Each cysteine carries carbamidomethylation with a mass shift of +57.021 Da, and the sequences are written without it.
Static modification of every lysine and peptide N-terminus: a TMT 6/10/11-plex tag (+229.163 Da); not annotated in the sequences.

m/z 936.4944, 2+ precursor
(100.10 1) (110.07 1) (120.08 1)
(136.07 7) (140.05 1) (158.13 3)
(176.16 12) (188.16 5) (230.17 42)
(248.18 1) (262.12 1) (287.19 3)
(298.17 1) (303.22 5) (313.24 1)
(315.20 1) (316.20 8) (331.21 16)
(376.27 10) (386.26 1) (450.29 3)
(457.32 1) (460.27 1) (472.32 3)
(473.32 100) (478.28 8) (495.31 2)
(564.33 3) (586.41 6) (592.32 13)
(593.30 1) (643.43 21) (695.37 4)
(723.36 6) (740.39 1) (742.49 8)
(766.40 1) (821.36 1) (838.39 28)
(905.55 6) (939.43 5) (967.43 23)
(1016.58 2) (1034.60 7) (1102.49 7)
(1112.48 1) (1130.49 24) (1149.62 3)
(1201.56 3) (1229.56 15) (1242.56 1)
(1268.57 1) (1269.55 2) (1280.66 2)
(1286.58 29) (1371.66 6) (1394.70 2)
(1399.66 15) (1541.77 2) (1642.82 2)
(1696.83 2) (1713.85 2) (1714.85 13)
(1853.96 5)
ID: TFNMDEYVGLPK, very strong, 99%
Modified residues: only the fixed ones
Calculated monoisotopic mass: 1870.9905 Da
Share of listed intensity explained: 85%
Protein match: Glucosamine-6-phosphate isomerase (NEMVEDRAFT_v1g180131, A7RND1)
Taxon: Nematostella vectensis
Residues whose order the peaks leave open: none
What each peak is:
473.32  y2
230.17  whole tag
1286.58  b9
838.39  b5
1130.49  b7
967.43  b6
643.43  y4
331.21  b1
1399.66  b10
1229.56  b8
592.32  b3
376.27  y1
478.28  b2
742.49  y5
1102.49  a7
136.07  Y immonium
1034.60  y7
1371.66  a10
723.36  b4
905.55  y6
586.41  y3
303.22  a1
939.43  a6
695.37  a4
450.29  a2
1149.62  y8
1201.56  a8
564.33  a3
1394.70  y10
1541.77  y11
1016.58  y7-H2O
1280.66  y9
1269.55  b9-NH3
120.08  F immonium
821.36  b5-NH3
460.27  b2-H2O
1268.57  b9-H2O
262.12  internal FN
1112.48  b7-H2O

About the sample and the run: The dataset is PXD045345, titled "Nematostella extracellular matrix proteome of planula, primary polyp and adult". The sample is from Nematostella vectensis. Sample details: material: decellularized mesoglea (extracellular matrix). The digesting enzyme was trypsin. Acquisition instrument: Q Exactive.